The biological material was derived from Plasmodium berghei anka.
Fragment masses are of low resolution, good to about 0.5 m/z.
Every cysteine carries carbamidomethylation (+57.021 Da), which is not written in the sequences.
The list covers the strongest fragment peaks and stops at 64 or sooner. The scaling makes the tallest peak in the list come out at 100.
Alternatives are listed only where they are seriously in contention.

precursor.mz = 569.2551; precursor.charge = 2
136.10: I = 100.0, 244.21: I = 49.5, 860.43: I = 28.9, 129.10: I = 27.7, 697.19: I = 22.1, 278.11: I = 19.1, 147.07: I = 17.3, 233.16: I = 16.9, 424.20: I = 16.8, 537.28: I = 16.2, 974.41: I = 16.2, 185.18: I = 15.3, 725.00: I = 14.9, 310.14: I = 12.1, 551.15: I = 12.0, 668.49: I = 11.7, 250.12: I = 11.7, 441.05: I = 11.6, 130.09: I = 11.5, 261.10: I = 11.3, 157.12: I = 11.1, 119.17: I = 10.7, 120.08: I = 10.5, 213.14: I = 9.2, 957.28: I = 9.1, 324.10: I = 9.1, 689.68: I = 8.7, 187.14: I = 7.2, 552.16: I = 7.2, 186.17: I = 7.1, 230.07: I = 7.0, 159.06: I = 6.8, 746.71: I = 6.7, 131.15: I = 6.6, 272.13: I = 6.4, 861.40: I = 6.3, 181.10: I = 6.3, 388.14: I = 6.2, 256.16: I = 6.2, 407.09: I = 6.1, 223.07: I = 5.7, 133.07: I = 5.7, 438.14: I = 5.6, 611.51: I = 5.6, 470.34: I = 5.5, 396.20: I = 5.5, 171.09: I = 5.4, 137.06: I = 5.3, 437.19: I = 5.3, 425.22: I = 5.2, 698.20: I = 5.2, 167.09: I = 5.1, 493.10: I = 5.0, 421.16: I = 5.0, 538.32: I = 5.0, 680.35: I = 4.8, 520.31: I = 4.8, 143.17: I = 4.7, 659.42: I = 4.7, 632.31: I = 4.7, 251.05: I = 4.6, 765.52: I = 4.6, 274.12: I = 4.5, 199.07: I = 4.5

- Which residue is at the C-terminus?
  K (lysine).

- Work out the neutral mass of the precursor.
  1136.496 Da, i.e. (m/z − 1.00728) × 2.

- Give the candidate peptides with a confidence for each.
  YNYCLNYK (confidence 0.99)

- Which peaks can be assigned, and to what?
  y1-H2O 129.10; y1 147.07; a2 250.12; b2-NH3 261.10; b2 278.11; y2 310.14; y3-NH3 407.09; y3 424.20; y3 iso1 425.22; b3 441.05; y4-NH3 520.31; y4 537.28; y4 iso1 538.32; y5-NH3 680.35; b5-NH3 or y5 697.19; y6 860.43; y6 iso1 861.40; y7 974.41

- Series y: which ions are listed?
  y1, y2, y3, y4, y6 and y7.

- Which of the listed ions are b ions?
  b2 and b3.

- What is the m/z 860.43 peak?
  Ion: y6. m/z: 860.43. Corresponds to the last 6 residues (YCLNYK), charge 1+.